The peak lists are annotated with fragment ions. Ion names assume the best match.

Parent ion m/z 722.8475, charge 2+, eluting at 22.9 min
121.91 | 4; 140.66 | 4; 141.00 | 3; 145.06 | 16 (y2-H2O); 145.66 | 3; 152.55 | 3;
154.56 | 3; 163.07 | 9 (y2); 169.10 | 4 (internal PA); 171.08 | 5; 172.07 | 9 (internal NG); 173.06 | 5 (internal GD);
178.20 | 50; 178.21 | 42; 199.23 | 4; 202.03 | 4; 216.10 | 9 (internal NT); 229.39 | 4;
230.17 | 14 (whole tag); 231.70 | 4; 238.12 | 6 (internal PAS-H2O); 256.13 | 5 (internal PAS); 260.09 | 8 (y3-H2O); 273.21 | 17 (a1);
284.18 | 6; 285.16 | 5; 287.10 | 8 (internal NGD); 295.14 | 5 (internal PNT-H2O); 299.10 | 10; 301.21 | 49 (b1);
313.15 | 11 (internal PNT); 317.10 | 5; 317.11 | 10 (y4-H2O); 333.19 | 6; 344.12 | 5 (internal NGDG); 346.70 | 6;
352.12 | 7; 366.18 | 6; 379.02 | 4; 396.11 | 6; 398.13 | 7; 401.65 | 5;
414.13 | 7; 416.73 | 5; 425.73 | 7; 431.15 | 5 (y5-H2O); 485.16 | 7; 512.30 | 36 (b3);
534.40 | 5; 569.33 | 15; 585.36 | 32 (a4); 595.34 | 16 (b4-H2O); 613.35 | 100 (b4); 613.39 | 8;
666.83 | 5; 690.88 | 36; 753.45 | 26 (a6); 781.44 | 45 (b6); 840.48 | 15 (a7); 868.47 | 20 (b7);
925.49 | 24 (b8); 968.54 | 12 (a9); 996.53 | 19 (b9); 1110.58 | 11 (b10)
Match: [TMT6plex]-APNTPASGANGDGS
How sure: very high
Alternatives: none in contention
PTMs: a TMT 6/10/11-plex tag on the N-terminus
Molecular formula: C55[13C]4H94N17[15N]O24
Calculated mass: 1443.6793 Da
Matched intensity: 65%
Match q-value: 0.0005
Protein's organism: Achromobacter lyticus
Precursor neutral mass: 1443.680 Da
Specificity: one end was not made by the enzyme
Order not shown by the fragments: P2-N3, P5-A6, G11-D12, G13-S14

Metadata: organism=Mus musculus. Conditions of this sample: run type: fraction series; material: liver; genotype: Hlcs floxed; time: 24 h fasted; tmt mix: eGFP-injected control and iCre-injected Hlcs liver knockout; fraction: 5. Proteolysis: trypsin. Tandem mass spectra were obtained on Orbitrap Fusion Lumos by means of HCD fragmentation.